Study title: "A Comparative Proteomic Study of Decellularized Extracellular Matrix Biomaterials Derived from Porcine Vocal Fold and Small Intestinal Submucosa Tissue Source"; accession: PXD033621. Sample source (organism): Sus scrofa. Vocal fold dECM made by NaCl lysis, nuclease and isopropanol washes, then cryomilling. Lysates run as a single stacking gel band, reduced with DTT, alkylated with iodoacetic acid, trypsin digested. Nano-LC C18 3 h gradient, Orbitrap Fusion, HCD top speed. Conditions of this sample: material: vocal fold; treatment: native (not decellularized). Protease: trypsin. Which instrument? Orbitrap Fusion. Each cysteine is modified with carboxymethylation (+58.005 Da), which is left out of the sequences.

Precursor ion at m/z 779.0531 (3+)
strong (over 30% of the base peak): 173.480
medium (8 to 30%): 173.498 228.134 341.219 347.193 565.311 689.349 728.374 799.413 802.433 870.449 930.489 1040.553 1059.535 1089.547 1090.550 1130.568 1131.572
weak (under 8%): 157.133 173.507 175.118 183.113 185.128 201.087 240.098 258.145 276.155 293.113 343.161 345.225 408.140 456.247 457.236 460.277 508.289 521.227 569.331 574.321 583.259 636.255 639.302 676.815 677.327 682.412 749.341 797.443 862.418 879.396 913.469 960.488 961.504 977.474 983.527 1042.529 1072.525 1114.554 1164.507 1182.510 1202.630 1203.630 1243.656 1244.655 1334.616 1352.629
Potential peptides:
#1 LAACFLDSMATLGLAAYGYGIR 0.99
Mods: only the fixed ones
Calculated monoisotopic mass: 2334.1388 Da
Precursor mass error: -0.6 ppm
Backbone bonds with an ion: 13 of 21
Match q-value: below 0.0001
Observed mass: 2334.137 Da
Order taken from the database: L1-A2, A3-L6, D7-S8, M9-T11, G20-I21
Annotated peaks:
mz,ion
175.118,y1
345.225,y3
508.289,y4
565.311,y5
728.374,y6
799.413,y7
870.449,y8
983.527,y9
1040.553,y10
185.128,b2
677.327,b6
879.396,b8
1182.510,b11
1352.629,b13
1164.507,b11-H2O
1334.616,b13-H2O
157.133,a2
Likely interfering peptide: LNLLDLDYELAEQLDNIAEK/3 at m/z 778.07, with b2 228.134, y2 276.155, b3 341.219, y3 347.193, y4 460.277, b5 569.331, y5 574.321, b6 682.412, y6 689.349, b7 797.443, y7 802.433, y8 930.489, y9 1059.535, b9 1089.547, y10 1130.568, b10 1202.630, y11 1243.656